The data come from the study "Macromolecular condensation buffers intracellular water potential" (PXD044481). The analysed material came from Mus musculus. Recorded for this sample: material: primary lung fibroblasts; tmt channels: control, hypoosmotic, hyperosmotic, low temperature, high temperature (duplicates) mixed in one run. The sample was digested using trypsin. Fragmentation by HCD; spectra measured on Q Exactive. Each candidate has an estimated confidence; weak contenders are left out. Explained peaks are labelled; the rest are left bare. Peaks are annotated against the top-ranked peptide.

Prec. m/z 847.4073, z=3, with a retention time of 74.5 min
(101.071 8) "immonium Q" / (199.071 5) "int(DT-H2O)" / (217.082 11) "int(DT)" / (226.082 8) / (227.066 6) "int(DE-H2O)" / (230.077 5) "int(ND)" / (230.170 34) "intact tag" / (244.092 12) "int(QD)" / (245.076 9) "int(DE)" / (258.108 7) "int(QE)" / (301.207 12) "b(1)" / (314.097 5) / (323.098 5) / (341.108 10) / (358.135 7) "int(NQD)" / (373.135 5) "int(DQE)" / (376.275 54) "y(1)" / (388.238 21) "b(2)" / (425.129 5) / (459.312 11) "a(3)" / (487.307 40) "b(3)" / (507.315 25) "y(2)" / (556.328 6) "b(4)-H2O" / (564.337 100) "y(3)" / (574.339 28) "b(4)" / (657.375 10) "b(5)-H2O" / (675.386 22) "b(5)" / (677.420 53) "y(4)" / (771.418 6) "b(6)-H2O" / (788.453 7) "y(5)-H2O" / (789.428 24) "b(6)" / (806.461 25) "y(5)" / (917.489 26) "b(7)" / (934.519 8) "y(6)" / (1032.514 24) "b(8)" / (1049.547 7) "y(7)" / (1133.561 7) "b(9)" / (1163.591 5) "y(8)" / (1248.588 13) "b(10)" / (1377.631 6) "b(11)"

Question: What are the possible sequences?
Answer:
* (tmt)-ASVSTNQDTDENDQELGMK(tmt)	0.99

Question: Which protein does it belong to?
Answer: 182 kDa tankyrase-1-binding protein (Tnks1bp1, P58871), residues 886 to 904.

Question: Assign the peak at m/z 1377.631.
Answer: It is b(11) at m/z 1377.631: the first 11 residues (ASVSTNQDTDE), charge 1+.

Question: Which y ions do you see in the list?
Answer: y1, y2, y3, y4, y5, y6, y7 and y8.

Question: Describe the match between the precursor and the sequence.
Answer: Referenced to the computed m/z of 847.4111, the error is -4.4 ppm.